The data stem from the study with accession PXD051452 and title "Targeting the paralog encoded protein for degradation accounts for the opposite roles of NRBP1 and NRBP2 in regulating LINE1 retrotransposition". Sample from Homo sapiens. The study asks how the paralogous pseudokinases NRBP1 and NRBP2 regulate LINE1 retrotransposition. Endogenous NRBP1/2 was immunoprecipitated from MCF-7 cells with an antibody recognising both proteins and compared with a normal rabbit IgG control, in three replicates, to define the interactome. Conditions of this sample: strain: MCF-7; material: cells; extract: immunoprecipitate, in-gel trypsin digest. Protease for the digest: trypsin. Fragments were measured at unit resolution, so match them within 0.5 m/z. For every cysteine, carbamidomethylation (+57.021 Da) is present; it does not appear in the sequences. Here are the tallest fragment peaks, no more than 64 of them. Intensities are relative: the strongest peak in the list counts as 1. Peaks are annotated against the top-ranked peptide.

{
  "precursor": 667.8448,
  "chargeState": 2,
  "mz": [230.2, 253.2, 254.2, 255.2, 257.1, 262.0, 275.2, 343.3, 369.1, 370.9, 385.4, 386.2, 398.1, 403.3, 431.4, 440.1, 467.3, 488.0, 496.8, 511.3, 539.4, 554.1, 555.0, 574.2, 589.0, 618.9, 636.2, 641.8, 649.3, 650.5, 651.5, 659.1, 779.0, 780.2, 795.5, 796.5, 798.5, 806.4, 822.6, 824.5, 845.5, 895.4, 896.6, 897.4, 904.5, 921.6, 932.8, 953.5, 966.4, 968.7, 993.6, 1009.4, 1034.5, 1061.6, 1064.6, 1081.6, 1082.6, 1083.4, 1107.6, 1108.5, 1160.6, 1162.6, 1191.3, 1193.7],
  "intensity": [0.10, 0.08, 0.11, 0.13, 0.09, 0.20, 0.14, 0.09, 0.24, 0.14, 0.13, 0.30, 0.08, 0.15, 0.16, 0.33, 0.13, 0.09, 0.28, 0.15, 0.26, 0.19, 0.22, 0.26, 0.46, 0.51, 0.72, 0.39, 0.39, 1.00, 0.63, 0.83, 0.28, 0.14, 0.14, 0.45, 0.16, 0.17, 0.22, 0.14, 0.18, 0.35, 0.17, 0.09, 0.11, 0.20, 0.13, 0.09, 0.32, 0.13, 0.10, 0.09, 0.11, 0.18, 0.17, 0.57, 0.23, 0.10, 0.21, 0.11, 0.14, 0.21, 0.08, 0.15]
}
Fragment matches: y2 (275.2), y3 (403.3), y6 (796.5), y7 (895.4), y8 (966.4), y9 (1081.6), b2 (254.2), b3 (369.1), b4 (440.1), b5 (539.4), b7 (795.5), y2-H2O (257.1), b6-H2O (649.3), parent-H2O^2+ (659.1), y7 iso1 (896.6), y9 iso1 (1082.6)
Top candidate: (+26.02)-VQDAVQQHQQK, probable, 85%
Mods: an acetaldehyde adduct on the N-terminus; Calculated mass: 1333.6739 Da; Backbone bonds with an ion: 7 of 10; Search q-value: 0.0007; Source protein: ATPase family AAA domain-containing protein 3A (ATAD3A, Q9NVI7); Neutral mass: 1333.675 Da